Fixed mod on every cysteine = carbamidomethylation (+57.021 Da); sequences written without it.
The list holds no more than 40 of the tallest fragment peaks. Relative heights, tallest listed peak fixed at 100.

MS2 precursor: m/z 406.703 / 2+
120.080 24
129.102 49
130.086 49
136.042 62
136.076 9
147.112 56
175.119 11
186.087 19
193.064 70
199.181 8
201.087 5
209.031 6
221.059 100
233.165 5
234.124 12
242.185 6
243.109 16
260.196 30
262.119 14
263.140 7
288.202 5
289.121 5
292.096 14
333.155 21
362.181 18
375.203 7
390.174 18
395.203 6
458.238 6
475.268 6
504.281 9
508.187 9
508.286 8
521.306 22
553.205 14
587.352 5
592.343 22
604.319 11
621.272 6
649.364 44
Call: M[Dioxidation]GANFLK (90%)
Mods: dioxidation on M1 | Formula: C35H57N9O11S | Theoretical neutral mass: 811.3898 Da | Share of listed intensity explained: 83% | Cleavages seen: 5 of 6 | Order taken from the database: N4-F5
Peaks accounted for:
m/z 147.112: y1
m/z 260.196: y2
m/z 521.306: y4
m/z 592.343: y5
m/z 649.364: y6
m/z 221.059: b2
m/z 292.096: b3
m/z 553.205: b5
m/z 129.102: y1-H2O
m/z 130.086: y1-NH3
m/z 242.185: y2-H2O
m/z 504.281: y4-NH3
m/z 136.042: a1
m/z 193.064: a2
m/z 186.087: int(AN)
m/z 234.124: int(NF-CO)
m/z 243.109: int(GAN)
m/z 262.119: int(NF)
m/z 333.155: int(ANF)
m/z 375.203: int(NFL)
m/z 390.174: int(GANF)
m/z 120.080: immonium F

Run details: The proteins underwent trypsin digestion. The measurements used Q Exactive as the mass spectrometer and HCD for fragmentation.